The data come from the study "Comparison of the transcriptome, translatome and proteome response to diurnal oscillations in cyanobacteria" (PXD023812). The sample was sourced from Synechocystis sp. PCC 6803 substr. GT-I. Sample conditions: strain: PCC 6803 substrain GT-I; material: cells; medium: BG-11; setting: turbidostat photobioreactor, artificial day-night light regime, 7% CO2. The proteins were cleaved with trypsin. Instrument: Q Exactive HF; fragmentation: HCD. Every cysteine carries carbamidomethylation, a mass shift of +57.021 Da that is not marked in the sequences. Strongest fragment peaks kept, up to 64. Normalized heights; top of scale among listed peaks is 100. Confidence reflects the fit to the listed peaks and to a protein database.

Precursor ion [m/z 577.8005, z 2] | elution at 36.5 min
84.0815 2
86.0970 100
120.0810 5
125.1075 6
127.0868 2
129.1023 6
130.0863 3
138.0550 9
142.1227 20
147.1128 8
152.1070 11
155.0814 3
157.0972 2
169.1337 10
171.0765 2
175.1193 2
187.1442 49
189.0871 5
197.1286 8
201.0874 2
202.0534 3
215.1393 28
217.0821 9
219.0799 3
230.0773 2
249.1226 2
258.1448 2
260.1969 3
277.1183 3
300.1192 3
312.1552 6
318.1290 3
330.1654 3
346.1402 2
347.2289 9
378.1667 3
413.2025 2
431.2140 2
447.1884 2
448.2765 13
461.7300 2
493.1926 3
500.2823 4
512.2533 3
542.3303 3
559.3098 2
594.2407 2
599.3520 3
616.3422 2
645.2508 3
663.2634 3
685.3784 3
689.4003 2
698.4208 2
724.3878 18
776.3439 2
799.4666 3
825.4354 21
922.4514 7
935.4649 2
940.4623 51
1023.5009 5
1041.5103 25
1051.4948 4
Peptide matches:
1) LTDTFETSLK	0.99
Chemical formula: C51H83N11O19
Calculated monoisotopic mass: 1153.5867 Da
Error: -0.2 ppm
Cleavages seen: 8 of 9
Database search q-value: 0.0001
Source protein: Phasin PhaP (phaP, P73545)
Residues: 37-46
Measured neutral mass: 1153.586 Da
Order not fixed by the main ion series: F5-E6
Peak labels:
mz,ion
84.0815,immonium K-NH3
86.0970,immonium L/I
120.0810,immonium F
129.1023,y1-H2O
130.0863,y1-NH3
147.1128,y1
171.0765,internal-TS-H2O
187.1442,a2
189.0871,internal-TS
197.1286,b2-H2O
215.1393,b2
217.0821,internal-TD
249.1226,internal-TF
260.1969,y2
277.1183,internal-FE
300.1192,internal-TDT-H2O
312.1552,b3-H2O
318.1290,internal-TDT
330.1654,b3
347.2289,y3
378.1667,internal-TFE
413.2025,b4-H2O
431.2140,b4
448.2765,y4
461.7300,y8-H2O++
493.1926,internal-DTFE
512.2533,y9-H2O++
559.3098,y5-H2O
724.3878,y6
825.4354,y7
922.4514,y8-H2O
940.4623,y8
1023.5009,y9-H2O
1041.5103,y9
Probable second peptide in the scan: GVAETVVPEVR [z=2] - b2 157.0972, y1 175.1193, y4 500.2823, y5 599.3520, y6 698.4208, y7 799.4666